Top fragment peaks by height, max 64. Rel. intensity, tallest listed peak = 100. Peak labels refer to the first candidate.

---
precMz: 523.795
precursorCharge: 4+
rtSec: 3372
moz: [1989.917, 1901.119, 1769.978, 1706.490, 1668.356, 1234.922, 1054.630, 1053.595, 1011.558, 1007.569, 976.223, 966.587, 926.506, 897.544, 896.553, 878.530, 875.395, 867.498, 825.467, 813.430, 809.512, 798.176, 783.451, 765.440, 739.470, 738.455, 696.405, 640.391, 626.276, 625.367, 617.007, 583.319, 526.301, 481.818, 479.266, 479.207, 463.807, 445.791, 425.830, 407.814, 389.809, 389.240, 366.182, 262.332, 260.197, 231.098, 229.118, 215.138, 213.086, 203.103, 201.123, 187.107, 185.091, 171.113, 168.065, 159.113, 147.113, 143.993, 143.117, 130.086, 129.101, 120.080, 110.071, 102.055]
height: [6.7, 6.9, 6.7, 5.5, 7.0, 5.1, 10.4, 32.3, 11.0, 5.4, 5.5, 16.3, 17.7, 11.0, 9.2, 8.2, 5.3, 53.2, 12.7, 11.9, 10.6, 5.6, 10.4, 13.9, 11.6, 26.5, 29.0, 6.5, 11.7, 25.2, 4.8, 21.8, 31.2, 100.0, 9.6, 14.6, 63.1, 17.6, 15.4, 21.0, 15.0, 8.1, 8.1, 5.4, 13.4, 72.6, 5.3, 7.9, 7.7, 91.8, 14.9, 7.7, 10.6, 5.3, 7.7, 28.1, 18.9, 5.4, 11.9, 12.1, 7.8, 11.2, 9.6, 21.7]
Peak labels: 102.055 = imm E; 110.071 = imm H; 129.101 = y1-H2O+; 130.086 = y1-NH3+; 147.113 = y1+; 203.103 = a2+; 213.086 = b2-H2O+; 231.098 = b2+; 260.197 = y2+; 389.240 = y3+; 526.301 = y4+; 583.319 = int(PRDTL); 625.367 = y5+; 640.391 = y11++; 696.405 = int(PRDTLL); 738.455 = y6+; 867.498 = y7+; 926.506 = b8+; 1053.595 = y9+
Peptide candidates:
1. TELPRDTLLSVEIVHELK: high, 99%
Calculated mass: 2091.1576 Da | Bonds covered: 11 of 17 | Order not shown by the fragments: T1-E2, L3-T7, S10-V11

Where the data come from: Sample organism: Homo sapiens. Proteolysis: trypsin. MS2 fragmentation method: HCD.